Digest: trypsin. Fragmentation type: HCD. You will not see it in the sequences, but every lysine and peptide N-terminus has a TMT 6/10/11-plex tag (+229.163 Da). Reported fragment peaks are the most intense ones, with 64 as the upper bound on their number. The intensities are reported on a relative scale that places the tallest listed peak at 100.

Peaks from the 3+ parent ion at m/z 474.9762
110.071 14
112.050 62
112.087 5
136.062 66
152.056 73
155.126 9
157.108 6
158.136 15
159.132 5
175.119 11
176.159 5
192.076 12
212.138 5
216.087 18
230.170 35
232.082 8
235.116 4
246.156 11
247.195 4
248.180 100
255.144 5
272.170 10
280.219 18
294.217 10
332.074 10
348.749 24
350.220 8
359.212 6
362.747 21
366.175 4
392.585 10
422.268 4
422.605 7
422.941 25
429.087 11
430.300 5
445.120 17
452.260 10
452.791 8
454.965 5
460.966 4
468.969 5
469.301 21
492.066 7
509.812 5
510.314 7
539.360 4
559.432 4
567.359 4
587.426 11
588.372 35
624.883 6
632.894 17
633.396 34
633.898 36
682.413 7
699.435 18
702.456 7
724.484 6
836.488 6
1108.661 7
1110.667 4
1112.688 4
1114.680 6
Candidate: KHRPTIGR [50%] / something unlisted [50%]
Neutral mass: 1421.907 Da
Assignments: {"110.071": "Imm-H", "112.087": "Imm-R-NH3", "157.108": "y1-H2O", "175.119": "y1", "230.170": "intact tag", "272.170": "y5++", "294.217": "b1++", "350.220": "y6++", "362.747": "b2++", "468.969": "parent-H2O+++", "469.301": "parent-NH3+++", "559.432": "a1", "587.426": "b1", "682.413": "y6-NH3", "699.435": "y6", "724.484": "b2", "836.488": "y7"}